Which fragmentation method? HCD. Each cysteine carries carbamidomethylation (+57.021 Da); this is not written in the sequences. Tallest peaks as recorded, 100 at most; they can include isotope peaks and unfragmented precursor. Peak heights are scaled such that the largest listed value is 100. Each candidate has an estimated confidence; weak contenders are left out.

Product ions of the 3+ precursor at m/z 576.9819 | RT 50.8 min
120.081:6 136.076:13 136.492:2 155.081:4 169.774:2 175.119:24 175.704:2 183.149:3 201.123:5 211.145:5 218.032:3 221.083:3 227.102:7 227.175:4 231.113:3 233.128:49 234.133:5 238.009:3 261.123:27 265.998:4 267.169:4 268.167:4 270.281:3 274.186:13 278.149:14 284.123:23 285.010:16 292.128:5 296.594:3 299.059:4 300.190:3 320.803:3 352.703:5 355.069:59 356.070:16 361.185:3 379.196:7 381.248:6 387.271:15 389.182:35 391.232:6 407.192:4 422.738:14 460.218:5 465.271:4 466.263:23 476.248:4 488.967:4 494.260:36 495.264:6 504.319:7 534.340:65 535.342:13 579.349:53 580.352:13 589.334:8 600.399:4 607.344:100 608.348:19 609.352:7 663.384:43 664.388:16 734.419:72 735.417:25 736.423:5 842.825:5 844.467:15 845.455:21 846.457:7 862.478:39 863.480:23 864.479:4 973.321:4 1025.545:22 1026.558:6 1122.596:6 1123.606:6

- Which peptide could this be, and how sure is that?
  PEGPLLPYQAEFLVR
Assignment confidence: 0.99

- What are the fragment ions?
  120.081: Imm-F, 136.076: Imm-Y, 155.081: internal GP, 175.119: y1, 183.149: internal PL-CO, 211.145: internal PL, 227.102: b2, 227.175: internal LL, 233.128: internal PY-CO, 234.133: internal PY-CO iso1, 261.123: internal PY, 268.167: internal GPL, 274.186: y2, 284.123: b3, 292.128: internal YQ, 381.248: internal GPLL, 387.271: y3, 389.182: internal PYQ, 422.738: y7-H2O++, 460.218: internal PYQA, 466.263: a5, 476.248: b5-H2O, 494.260: b5, 495.264: b5 iso1, 534.340: y4, 535.342: y4 iso1, 579.349: a6, 580.352: a6 iso1, 589.334: b6-H2O, 607.344: b6, 608.348: b6 iso1, 609.352: b6 iso2, 663.384: y5, 664.388: y5 iso1, 734.419: y6, 735.417: y6 iso1, 736.423: y6 iso2, 844.467: y7-H2O, 845.455: y7-NH3, 846.457: y7-NH3 iso1, 862.478: y7, 863.480: y7 iso1, 864.479: y7 iso2, 1025.545: y8, 1122.596: y9, 1123.606: y9 iso1

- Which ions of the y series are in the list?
  y1, y2, y3, y4, y5, y6, y7, y8 and y9.